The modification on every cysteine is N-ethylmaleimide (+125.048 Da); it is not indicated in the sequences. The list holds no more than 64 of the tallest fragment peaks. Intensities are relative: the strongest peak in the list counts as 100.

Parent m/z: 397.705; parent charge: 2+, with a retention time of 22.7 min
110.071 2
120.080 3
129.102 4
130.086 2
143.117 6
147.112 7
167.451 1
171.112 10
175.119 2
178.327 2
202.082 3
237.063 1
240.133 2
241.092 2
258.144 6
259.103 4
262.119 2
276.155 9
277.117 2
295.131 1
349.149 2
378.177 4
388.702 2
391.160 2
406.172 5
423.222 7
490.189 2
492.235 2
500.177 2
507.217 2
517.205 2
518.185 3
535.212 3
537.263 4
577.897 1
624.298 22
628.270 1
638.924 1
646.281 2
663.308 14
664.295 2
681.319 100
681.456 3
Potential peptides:
1. LGSNFEK: 99%
Chemical formula: C35H55N9O12 | Calculated mass: 793.3970 Da | Explained intensity: 85% | Cleavages seen: 6 of 6 | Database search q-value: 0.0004 | Precursor neutral mass: 793.395 Da | Order taken from the database: none
Assigned peaks:
immonium F: 120.080
y1-H2O: 129.102
y1-NH3: 130.086
a2: 143.117
y1: 147.112
b2: 171.112
int. SN: 202.082
b3-H2O: 240.133
int. GSN-H2O: 241.092
b3: 258.144
int. GSN: 259.103
int. NF: 262.119
y2: 276.155
int. FE: 277.117
int. SNF: 349.149
precursor-H2O++: 388.702
int. NFE: 391.160
int. GSNF: 406.172
y3: 423.222
y4: 537.263
y5: 624.298
y6-H2O: 663.308
y6-NH3: 664.295
y6: 681.319

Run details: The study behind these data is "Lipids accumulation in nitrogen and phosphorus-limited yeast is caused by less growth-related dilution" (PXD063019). Organisms in this study: Yarrowia lipolytica and Rhodotorula toruloides. Conditions of this sample: strain: IFO0880; material: cells; method: label-free data-dependent acquisition, Orbitrap Fusion Lumos. Digestion protease: trypsin. The spectra were recorded with HCD fragmentation.